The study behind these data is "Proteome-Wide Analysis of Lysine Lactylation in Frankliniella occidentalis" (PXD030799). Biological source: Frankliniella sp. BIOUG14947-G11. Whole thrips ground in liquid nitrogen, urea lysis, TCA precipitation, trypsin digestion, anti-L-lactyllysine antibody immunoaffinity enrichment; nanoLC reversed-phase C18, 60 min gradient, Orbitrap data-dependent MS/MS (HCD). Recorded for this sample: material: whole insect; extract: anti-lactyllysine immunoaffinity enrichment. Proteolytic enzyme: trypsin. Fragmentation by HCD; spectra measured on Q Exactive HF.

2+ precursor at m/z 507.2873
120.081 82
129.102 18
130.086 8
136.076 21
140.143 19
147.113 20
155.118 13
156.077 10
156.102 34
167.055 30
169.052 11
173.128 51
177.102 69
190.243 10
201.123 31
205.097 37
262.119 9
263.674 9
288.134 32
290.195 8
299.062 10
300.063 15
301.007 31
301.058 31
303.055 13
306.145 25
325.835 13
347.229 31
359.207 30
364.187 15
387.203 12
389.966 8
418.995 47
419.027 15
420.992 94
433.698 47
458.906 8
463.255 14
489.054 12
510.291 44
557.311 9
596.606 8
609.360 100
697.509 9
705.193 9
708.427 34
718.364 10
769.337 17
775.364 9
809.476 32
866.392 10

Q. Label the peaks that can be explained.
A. y1 at 147.113; y2 at 347.229; y3 at 510.291; y4 at 609.360; y5 at 708.427; y6 at 809.476; b2 at 205.097; b3 at 306.145; y1-H2O at 129.102; y1-NH3 at 130.086; b3-H2O at 288.134; b4-H2O at 387.203; a2 at 177.102; int. TV-CO at 173.128; int. TV at 201.123; int. YK(lac) at 364.187; int. VYK(lac) at 463.255; imm(F) at 120.081; imm(Y) at 136.076

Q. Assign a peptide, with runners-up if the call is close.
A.
  GFTVVYK(lac)K (confidence 90%)

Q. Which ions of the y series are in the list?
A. y1, y2, y3, y4, y5 and y6.

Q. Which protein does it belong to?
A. Large ribosomal subunit protein eL28 (LOC113205831, A0A6J1S8K5, Frankliniella occidentalis), residues 61 to 68; the same sequence is also encoded elsewhere (other genes: 1).